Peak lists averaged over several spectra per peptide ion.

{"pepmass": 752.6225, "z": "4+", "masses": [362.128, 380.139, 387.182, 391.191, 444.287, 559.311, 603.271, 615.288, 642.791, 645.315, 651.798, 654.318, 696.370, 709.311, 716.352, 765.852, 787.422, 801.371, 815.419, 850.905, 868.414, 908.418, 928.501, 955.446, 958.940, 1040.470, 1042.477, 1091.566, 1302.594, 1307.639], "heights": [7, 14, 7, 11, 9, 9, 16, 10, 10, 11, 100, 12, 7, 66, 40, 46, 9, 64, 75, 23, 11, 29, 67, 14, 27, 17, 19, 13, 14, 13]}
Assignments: y4 = 444.287, y5 = 559.311, y6 = 696.370, y8 = 868.414, y9 = 955.446, y10 = 1042.477, y12 = 1302.594, y12(2+) = 651.798, y13(2+) = 709.311, y14(2+) = 765.852, y15(2+) = 801.371, y16(2+) = 850.905, y17(2+) = 908.418, y18(2+) = 958.940, y19(2+) = 1040.470, b3 = 391.191, b5 = 603.271, b6 = 716.352, b7 = 815.419, b8 = 928.501, b9 = 1091.566, b11 = 1307.639, b11(2+) = 654.318, y12-H2O(2+) = 642.791, b11-H2O(2+) = 645.315, a7 = 787.422, YTD-H2O internal = 362.128, YTD internal = 380.139, TDVA internal = 387.182
Interpretation: DKFPDIVIYTDVALDPYSSDGHDGIVR
Estimated probability: 99%
Could also be: none close
Theoretical neutral mass: 3006.4611 Da
Share of listed intensity explained: 99%
Cleavages seen: 18 of 26
Residues the ladder does not order: D1-F3, P4-D5, P16-Y17, D20-G21, G24-R27

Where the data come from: Biological source: Zea mays. MS/MS fragmentation: CID.